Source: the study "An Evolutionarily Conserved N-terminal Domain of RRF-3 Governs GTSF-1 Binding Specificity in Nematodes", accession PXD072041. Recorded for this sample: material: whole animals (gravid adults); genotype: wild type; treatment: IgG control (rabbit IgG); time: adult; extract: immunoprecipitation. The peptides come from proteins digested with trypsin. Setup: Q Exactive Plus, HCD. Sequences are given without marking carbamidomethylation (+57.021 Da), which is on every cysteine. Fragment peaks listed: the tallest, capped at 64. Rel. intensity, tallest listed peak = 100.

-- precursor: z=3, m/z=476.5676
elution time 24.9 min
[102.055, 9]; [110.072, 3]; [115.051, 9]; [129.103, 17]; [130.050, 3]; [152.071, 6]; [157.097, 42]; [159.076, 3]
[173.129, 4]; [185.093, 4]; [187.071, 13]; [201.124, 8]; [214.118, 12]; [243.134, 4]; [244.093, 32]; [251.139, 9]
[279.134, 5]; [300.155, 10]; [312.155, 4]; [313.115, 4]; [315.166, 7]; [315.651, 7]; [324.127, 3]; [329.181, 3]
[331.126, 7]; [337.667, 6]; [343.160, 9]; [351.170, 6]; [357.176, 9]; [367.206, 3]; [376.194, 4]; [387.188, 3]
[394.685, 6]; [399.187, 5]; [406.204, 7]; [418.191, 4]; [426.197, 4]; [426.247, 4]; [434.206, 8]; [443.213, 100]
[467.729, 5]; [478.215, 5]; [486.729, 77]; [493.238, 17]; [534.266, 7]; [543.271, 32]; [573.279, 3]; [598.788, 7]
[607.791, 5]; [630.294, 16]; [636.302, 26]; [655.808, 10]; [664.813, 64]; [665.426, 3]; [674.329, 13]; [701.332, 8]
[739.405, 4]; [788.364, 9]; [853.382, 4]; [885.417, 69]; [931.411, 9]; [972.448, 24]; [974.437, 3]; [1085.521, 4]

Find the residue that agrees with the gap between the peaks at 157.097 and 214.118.
Taking the difference yields 57.021, in agreement with glycine (G), residue mass 57.021.

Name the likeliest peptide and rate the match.
VGGELSPSAHSSSGR, 99%

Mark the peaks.
E immonium = 102.055, H immonium = 110.072, internal GG = 115.051, a2 = 129.103, b2 = 157.097, internal SA = 159.076, internal LS-CO = 173.129, internal SP = 185.093, internal GE = 187.071, internal LS = 201.124, b3 = 214.118, internal EL = 243.134, internal GGE = 244.093, internal GEL = 300.155, a4 = 315.166, y6^2 = 315.651, b4 = 343.160, y7^2 = 351.170, internal GGEL = 357.176, internal GELS = 387.188, y8^2 = 394.685, y4 = 406.204, y9-H2O^2 = 434.206, y9^2 = 443.213, y10-NH3^2 = 478.215, y10^2 = 486.729, y5 = 493.238, y11-H2O^2 = 534.266, y12^2 = 607.791, y6 = 630.294, y13^2 = 636.302, y14-H2O^2 = 655.808, y14^2 = 664.813, y7 = 701.332, y8 = 788.364, y9 = 885.417, y10 = 972.448

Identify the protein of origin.
Basement membrane-specific heparan sulfate proteoglycan core protein (WBGene00099475, A0A8R1YA67, Pristionchus pacificus), residues 839 to 853.